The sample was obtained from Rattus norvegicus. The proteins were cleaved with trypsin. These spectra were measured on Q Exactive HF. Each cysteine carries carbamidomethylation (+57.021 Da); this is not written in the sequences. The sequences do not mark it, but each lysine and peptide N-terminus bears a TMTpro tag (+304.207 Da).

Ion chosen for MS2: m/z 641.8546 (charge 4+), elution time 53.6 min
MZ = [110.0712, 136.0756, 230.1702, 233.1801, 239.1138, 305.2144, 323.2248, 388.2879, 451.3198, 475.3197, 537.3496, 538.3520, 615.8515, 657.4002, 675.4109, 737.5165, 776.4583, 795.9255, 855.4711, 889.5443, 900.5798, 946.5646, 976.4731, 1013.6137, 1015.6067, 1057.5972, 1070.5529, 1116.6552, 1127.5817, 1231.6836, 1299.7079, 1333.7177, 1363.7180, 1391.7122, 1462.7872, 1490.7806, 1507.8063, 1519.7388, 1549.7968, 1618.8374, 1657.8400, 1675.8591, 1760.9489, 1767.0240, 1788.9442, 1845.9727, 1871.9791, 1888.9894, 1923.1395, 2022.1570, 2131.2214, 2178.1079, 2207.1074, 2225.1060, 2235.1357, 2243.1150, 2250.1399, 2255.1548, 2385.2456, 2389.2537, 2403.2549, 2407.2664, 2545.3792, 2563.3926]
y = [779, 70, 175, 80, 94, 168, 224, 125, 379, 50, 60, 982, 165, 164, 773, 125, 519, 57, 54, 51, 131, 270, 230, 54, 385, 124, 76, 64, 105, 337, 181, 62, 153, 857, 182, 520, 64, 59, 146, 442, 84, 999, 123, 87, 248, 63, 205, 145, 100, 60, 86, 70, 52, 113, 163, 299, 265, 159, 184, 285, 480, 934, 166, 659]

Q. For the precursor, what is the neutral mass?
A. Evaluating 4 × (m/z − 1.00728) gives 2563.389 Da.

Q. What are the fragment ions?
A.
451.3198  y1
538.3520  y2
675.4109  y3
776.4583  y4
889.5443  y5
946.5646  y6
1333.7177  y9
1549.7968  y11
737.5165  b1
900.5798  b2
1015.6067  b3
1116.6552  b4
1231.6836  b5
1391.7122  b6
1490.7806  b7
1618.8374  b8
1675.8591  b9
1788.9442  b10
657.4002  y3-18
1057.5972  y7-17
1657.8400  b9-18
1871.9791  b11-18
1363.7180  a6
1462.7872  a7
1760.9489  a10
855.4711  prec^3
239.1138  internal TH
110.0712  Imm-H
136.0756  Imm-Y
305.2144  whole tag

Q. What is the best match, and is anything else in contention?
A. KYN[Deamidated]TDCVQGLTHSK [0.99]

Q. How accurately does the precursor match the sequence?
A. Error in ppm: +0.3 (calculated m/z 641.8544).

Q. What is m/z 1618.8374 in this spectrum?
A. m/z 1618.8374 = b8; the first 8 residues (KYNTDCVQ), charge 1+.